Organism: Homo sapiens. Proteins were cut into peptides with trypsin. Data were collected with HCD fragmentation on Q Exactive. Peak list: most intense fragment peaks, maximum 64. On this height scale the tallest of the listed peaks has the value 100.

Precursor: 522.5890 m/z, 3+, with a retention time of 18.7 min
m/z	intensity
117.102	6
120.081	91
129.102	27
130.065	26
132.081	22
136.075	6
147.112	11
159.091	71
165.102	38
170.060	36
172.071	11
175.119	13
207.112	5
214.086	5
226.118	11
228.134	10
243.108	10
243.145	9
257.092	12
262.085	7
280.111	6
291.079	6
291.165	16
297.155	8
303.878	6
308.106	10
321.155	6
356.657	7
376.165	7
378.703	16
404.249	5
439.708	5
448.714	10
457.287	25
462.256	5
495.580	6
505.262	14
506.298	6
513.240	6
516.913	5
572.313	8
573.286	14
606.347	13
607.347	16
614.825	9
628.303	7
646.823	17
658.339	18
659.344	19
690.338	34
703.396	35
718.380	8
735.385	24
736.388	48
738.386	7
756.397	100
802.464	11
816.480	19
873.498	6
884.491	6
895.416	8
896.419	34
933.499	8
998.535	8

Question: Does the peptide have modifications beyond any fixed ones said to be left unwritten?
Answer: Yes, as follows: oxidation on M4.

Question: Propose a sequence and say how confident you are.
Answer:
1. WSFM(+15.99)NKPSDGRPK [99%]

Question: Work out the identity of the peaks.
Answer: y1 = 147.11, y4 = 457.29, y5 = 572.31, y6 = 659.34, y7 = 756.40, y7++ = 378.70, y8 = 884.49, y9 = 998.54, y10++ = 573.29, y11++ = 646.82, y12++ = 690.34, y1-H2O = 129.10, y7-H2O = 738.39, y11-CH4SO++ = 614.83, y12-CH4SO++ = 658.34, parent-NH3+++ = 516.91, internal NK = 243.15, internal M(+15.99)N = 262.09, internal PSDGR = 513.24, F immonium = 120.08, W immonium = 159.09
Probably co-isolated: FC(+57.02)ETTIGSK, charge 2, m/z 521.75; its peaks: y3 = 291.17, b2 = 308.11, y4 = 404.25, y6 = 606.35, y7 = 735.39, y8 = 895.42